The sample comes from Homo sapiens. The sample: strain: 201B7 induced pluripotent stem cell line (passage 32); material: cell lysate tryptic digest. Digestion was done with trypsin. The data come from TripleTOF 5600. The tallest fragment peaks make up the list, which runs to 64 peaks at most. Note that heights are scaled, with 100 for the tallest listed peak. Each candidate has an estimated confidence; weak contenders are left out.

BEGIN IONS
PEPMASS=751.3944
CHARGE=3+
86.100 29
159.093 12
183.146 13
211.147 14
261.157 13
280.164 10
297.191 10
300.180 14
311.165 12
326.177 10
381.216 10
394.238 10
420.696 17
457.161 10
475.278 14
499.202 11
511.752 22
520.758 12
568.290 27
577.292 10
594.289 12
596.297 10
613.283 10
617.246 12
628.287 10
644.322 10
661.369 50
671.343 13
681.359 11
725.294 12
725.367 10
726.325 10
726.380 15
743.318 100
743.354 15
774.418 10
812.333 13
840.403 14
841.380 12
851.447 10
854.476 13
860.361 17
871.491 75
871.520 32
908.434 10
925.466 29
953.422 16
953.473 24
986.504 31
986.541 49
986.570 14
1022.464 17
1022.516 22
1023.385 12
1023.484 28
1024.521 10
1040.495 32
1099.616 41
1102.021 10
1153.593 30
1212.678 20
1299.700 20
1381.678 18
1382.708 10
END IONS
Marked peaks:
743.318  b7
871.491  y7
661.369  y5
986.541  y8
1099.616  y9
1040.495  b10
1153.593  b11
1023.484  b10-NH3
568.290  b11-H2O++
953.473  b9
511.752  b10-H2O++
1212.678  y10
1381.678  b13
420.696  b8++
854.476  y7-NH3
261.157  y2
159.093  immonium W
520.758  b10++
577.292  b11++
Peptide: ATRPSDDPLSLLDPLWTLNK
Match confidence: 0.90
Modifications: none; Formula: C101H162N26O32; Explained intensity: 49%; Bond coverage: 9 of 19; Protein's organism: Homo sapiens; Neutral mass: 2251.161 Da; Order taken from the database: A1-D7, P14-L15, W16-L18, N19-K20